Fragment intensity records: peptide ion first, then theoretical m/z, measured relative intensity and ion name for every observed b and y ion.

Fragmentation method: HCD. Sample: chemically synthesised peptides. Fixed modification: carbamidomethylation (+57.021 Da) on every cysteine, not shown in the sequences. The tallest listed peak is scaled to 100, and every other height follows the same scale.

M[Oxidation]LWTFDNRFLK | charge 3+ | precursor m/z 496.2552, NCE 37
147.11	92	y1
260.20	24	y2
261.13	19	b2
339.21	70	y5++
396.72	6	y6++
407.27	11	y3
447.21	16	b3
470.26	29	y7++
520.78	43	y8++
563.37	11	y4
613.82	14	y9++
670.36	2	y10++
677.41	100	y5
792.44	73	y6
939.50	76	y7
1040.55	78	y8
1226.63	3	y9

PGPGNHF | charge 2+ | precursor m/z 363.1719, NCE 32
155.08	100	b2
166.09	16	y1
286.13	39	y5++
303.15	87	y2
417.19	18	y3
474.21	37	y4
571.26	54	y5
628.28	81	y6

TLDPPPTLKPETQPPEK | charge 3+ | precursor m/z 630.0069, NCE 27
215.14	18	b2
330.17	12	b3
463.23	2	y8++
470.26	5	y4
682.87	7	y12++
731.40	24	y13++
779.93	100	y14++
837.44	11	y15++
925.46	4	y8
1364.74	1	y12